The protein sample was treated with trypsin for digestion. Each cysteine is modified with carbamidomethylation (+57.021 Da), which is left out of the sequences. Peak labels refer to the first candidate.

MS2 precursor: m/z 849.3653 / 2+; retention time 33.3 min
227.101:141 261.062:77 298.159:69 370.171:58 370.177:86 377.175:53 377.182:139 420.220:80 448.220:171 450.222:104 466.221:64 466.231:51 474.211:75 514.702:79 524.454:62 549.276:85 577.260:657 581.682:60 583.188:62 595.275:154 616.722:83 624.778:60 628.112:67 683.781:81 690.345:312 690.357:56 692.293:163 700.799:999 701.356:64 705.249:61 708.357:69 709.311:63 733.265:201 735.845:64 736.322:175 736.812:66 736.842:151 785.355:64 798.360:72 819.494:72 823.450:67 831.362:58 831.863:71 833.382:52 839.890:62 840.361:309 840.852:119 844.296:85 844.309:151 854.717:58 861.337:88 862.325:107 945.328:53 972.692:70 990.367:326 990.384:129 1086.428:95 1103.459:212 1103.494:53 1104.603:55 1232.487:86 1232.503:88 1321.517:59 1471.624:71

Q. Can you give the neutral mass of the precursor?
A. 1696.716 Da, found by subtracting 1.00728 from the m/z and multiplying the difference by 2.

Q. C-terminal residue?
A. R, arginine.

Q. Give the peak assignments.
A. y4 733.265, y5 +Q 861.337, y6 +E 990.367, y7 +I 1103.459, y8 +E 1232.503, y10^2+ +PA 700.799, y11 +A 1471.624, y11^2+ 736.322, b2 +EP 227.101, b5 +APA 466.231, b6 +E 595.275, b7 +I 708.357, y5-NH3 844.309, y7-NH3 1086.428, y10-NH3^2+ 692.293, b4-H2O 377.182, b5-H2O 448.220, b6-H2O 577.260, b7-H2O 690.345, prec-H2O^2+ 840.361, prec-NH3^2+ 840.852

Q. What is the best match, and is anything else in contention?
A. EPAPAEIEQEY[Phospho]WR, probability 99%

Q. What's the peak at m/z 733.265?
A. The ion y4 gives the peak at m/z 733.265; it corresponds to the last 4 residues (EYWR), charge 1+.

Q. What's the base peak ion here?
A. The peak at m/z 700.799 is assigned to y10^2+, which represents the last 10 residues (PAEIEQEYWR), charge 2+.